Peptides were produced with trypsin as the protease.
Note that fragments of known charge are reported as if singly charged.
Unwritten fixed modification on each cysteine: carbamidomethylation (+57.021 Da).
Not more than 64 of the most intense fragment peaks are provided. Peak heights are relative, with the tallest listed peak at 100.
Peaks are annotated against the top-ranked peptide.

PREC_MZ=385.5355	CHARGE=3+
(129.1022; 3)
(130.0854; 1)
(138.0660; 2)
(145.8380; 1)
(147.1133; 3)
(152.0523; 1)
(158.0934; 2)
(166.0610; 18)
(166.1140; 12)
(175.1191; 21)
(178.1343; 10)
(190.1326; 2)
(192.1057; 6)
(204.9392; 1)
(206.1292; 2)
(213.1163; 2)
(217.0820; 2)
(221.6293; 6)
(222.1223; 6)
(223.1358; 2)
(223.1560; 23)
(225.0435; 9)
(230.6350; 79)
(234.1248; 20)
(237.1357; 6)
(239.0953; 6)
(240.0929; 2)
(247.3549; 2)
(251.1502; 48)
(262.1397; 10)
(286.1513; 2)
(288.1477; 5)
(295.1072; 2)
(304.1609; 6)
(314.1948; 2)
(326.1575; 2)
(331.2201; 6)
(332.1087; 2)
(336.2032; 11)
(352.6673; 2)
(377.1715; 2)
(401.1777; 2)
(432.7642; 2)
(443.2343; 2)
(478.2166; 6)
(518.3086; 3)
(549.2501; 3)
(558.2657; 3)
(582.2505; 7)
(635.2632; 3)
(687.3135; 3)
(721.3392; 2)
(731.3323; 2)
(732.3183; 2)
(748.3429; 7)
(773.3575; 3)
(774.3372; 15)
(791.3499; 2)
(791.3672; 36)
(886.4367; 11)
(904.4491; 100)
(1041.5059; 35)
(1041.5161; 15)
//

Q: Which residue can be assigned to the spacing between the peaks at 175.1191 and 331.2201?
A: The spacing comes out at 156.1010. That corresponds to arginine (R), residue mass 156.1011.

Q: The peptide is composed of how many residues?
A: 9 residues in total.

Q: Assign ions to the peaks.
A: 175.1191: y1, 331.2201: y2, 166.1140: y2²⁺, 230.6350: y3²⁺, 288.1477: y4²⁺, 352.6673: y5²⁺, 791.3672: y6, 904.4491: y7, 1041.5059: y8, 251.1502: b2, 158.0934: y1-NH3, 314.1948: y2-NH3, 443.2343: y3-NH3, 221.6293: y3-H2O²⁺, 222.1223: y3-NH3²⁺, 558.2657: y4-NH3, 773.3575: y6-H2O, 774.3372: y6-NH3, 886.4367: y7-H2O, 223.1560: a2, 217.0820: int(SE), 286.1513: int(ER), 332.1087: int(SED), 401.1777: int(DER)

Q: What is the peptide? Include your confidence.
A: LHLSEDERR [secure, 99%]

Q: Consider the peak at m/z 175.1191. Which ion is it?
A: The ion y1 accounts for m/z 175.1191: the last residue (R), charge 1+.

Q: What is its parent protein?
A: Protein GPR107 (LOC113499735, A0A7E5W7B4, Trichoplusia ni), residues 26 to 34.

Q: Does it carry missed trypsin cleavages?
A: The number of missed sites is 1: after R8.